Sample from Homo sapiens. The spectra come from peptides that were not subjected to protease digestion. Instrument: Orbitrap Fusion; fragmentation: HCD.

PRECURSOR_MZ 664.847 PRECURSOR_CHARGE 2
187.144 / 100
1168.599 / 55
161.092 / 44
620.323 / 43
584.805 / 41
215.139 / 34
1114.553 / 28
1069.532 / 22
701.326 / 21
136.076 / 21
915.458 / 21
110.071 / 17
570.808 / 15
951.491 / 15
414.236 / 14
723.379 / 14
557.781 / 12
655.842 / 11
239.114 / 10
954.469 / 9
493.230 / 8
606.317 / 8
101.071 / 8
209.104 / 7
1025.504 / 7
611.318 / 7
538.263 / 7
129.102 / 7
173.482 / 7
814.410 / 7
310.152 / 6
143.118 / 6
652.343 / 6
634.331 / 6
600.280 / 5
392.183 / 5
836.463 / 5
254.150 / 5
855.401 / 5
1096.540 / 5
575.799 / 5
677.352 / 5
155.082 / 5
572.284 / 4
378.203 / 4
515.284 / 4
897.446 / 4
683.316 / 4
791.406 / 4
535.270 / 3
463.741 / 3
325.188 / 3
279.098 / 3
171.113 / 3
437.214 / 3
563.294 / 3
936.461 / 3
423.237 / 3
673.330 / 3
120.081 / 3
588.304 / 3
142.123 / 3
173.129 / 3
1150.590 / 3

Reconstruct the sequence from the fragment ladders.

With m/z 664.847 and charge 2+, the precursor has a neutral mass of 1327.679 Da.

Reading the y ions from the C-terminus, with water plus a proton (19.018) as the start:
y2 161.092: +142.074 = a mass that would fit A + A
y(n) 414.236: +253.144 = tentatively P + R, order unknown
y(n) 515.284: +101.048 = T
y(n) 652.343: +137.059 = H
y(n) 723.379: +71.036 = A
y(n) 836.463: +113.084 = L/I
y(n) 951.491: +115.028 = D
y(n) 1114.553: +163.062 = Y
Going from the last y ion to the whole peptide (MH+): 214.13 = tentatively L/I + T, order unknown

We read the b series from the N-terminus, starting from a proton (1.007):
b2 215.139: +214.132 = tentatively L/I + T, order unknown
b3 378.203: +163.064 = Y
b4 493.230: +115.027 = D
b5 606.317: +113.087 = L/I
b6 677.352: +71.035 = A
b7 814.410: +137.058 = H
b8 915.458: +101.048 = T
b10 1069.532: +154.074 = tentatively G + P, order unknown
b11 1168.599: +99.067 = V
MH+ less water exceeds the last b ion by 142.08, corresponding to a mass that would fit A + A

What the steps support is <214.132>YDLAHT<154.074>V<142.074>; they leave the rest open. Mass does not tell L from I, so L stands for either.

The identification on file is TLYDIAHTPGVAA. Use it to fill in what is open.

TL weighs 214.132, for the gap of 214.132.
PG weighs 154.074, for the gap of 154.074.
AA weighs 142.074, for the gap of 142.074.
Whole peptide: calculated 1327.677 Da, measured 1327.679.

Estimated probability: 0.99
Peak annotations:
  187.144 a2+
  1168.599 b11+
  161.092 y2+
  620.323 b12++
  584.805 b11++
  215.139 b2+
  1114.553 y11+
  1069.532 b10+
  136.076 immonium Y
  915.458 b8+
  110.071 immonium H
  951.491 y10+
  414.236 y5+
  723.379 y8+
  557.781 y11++
  655.842 precursor-H2O++
  239.114 int(HT)
  493.230 b4+
  606.317 b5+
  209.104 int(AH)
  611.318 b12-H2O++
  814.410 b7+
  310.152 int(AHT)
  143.118 int(VA-CO)
  652.343 y7+
  634.331 y7-H2O+
  392.183 int(LYD)
  836.463 y9+
  254.150 int(PGV)
  1096.540 y11-H2O+
  575.799 b11-H2O++
  677.352 b6+
  155.082 int(PG)
  378.203 b3+
  515.284 y6+
  897.446 b8-H2O+
  535.270 b10++
  325.188 int(PGVA)
  279.098 int(YD)
  171.113 int(VA)
  437.214 int(DIAH)
  423.237 int(IAHT)
  588.304 b5-H2O+
  1150.590 b11-H2O+